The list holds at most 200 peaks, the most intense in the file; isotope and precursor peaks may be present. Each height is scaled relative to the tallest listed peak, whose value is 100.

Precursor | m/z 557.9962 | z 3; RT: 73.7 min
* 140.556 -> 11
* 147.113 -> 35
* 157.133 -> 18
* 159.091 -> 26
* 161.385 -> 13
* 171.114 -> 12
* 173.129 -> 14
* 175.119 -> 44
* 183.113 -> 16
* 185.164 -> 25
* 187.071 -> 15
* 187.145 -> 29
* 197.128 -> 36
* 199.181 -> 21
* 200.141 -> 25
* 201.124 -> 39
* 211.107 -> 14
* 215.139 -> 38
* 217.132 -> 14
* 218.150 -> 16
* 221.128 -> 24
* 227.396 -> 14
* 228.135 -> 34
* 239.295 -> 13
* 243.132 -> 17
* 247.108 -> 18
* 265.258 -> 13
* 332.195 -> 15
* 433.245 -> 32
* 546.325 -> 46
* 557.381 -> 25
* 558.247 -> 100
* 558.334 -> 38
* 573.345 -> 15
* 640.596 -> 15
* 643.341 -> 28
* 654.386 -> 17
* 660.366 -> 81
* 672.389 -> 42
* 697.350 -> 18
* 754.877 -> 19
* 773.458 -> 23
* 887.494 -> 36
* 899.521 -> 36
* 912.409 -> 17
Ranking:
- IKDLTTININLTNAK (99%)
Calculated monoisotopic mass: 1670.9567 Da; Intensity explained: 51%; Cleavages seen: 9 of 14; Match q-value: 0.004; Neutral mass: 1670.967 Da
Interpreted peaks: {"660.366": "y6", "546.325": "y5", "672.389": "b6", "201.124": "y2-NH3", "215.139": "internal LT", "899.521": "b8", "197.128": "internal LT-H2O", "887.494": "y8", "147.113": "y1", "228.135": "internal IN", "433.245": "y4", "187.145": "internal LT-CO", "643.341": "y6-NH3", "200.141": "y2-H2O", "773.458": "y7", "654.386": "b6-H2O", "218.150": "y2", "332.195": "y3"}

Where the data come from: Experimental condition: organism: Pseudodiploria strigosa; material: coral nubbin (tissue with skeleton). The proteins were cleaved with trypsin. Acquired on Orbitrap Fusion Lumos.